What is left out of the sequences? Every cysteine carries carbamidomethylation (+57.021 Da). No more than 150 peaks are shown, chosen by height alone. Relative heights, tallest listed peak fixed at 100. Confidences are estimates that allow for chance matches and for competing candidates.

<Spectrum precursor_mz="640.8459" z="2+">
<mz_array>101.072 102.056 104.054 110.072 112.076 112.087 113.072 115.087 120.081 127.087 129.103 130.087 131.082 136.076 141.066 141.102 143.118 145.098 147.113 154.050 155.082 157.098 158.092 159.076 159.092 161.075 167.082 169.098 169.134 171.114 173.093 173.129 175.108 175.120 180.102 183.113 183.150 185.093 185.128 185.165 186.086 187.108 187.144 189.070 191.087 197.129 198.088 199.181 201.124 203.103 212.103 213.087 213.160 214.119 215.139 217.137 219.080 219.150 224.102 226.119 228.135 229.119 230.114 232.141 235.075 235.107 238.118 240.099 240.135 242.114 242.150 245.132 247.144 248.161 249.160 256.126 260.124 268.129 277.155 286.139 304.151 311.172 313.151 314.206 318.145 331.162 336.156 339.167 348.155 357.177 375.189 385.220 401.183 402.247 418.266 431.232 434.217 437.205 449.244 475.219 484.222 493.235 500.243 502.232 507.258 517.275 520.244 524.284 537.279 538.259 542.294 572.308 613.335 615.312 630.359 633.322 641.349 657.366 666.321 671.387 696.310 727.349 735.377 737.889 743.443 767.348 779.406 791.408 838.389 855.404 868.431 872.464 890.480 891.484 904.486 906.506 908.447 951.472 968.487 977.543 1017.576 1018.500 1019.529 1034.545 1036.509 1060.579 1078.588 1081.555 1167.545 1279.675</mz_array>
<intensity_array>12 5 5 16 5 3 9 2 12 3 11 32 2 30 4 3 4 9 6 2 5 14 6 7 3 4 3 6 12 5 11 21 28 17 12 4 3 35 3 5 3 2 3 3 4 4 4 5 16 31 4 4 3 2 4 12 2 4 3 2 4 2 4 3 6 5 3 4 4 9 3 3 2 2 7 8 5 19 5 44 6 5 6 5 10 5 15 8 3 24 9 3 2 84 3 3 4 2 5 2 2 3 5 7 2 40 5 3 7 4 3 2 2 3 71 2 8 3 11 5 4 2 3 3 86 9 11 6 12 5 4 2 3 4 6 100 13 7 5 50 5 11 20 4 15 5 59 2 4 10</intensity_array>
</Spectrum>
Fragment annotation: 175.120 -> y1 +R, 402.247 -> y4 +GGL, 517.275 -> y5 +D, 630.359 -> y6 +I, 743.443 -> y7 +L, 906.506 -> y8 +Y, 977.543 -> y9 +A, 1078.588 -> y10 +T, 203.103 -> b2 +TT, 304.151 -> b3 +T, 375.189 -> b4 +A, 158.092 -> y1-NH3, 385.220 -> y4-NH3, 500.243 -> y5-NH3, 613.335 -> y6-NH3, 1060.579 -> y10-H2O, 185.093 -> b2-H2O, 286.139 -> b3-H2O, 357.177 -> b4-H2O, 520.244 -> b5-H2O, 633.322 -> b6-H2O, 175.108 -> a2, 143.118 -> internal GL-CO, 145.098 -> internal TA-CO, 155.082 -> internal TA-H2O, 171.114 -> internal GL, 173.093 -> internal TA, 201.124 -> internal ID-CO, 228.135 -> internal GGL, 229.119 -> internal ID, 235.107 -> internal AY, 249.160 -> internal YL-CO, 277.155 -> internal YL, 318.145 -> internal TAY-H2O, 336.156 -> internal TAY, 437.205 -> internal TTAY, 449.244 -> internal TAYL, 112.087 -> Imm-R-NH3, 136.076 -> Imm-Y
Putative peptide: TTTAYLIDGGLR
Confidence: almost certain, 99%
Other candidates: nothing close
Mods: none | Error: +0.0 ppm | Share of listed intensity explained: 57% | Cleavages seen: 8 of 11 | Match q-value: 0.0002 | Protein match: UDP-N-acetylmuramoyl-L-alanyl-D-glutamate--2,6-diaminopimelate ligase (murE, A0ABY3ZAI1) | Precursor neutral mass: 1279.677 Da | Order not shown by the fragments: G9-L11

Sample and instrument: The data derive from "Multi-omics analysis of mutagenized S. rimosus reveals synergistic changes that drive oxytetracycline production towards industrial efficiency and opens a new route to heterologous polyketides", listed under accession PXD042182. Sample species: Streptomyces rimosus subsp. rimosus. The sample: material: cells. The proteins had been digested by trypsin. Acquisition instrument: Q Exactive HF. These are deconvoluted peaks, so an ion of higher charge, the precursor included, can appear at its 1+ m/z.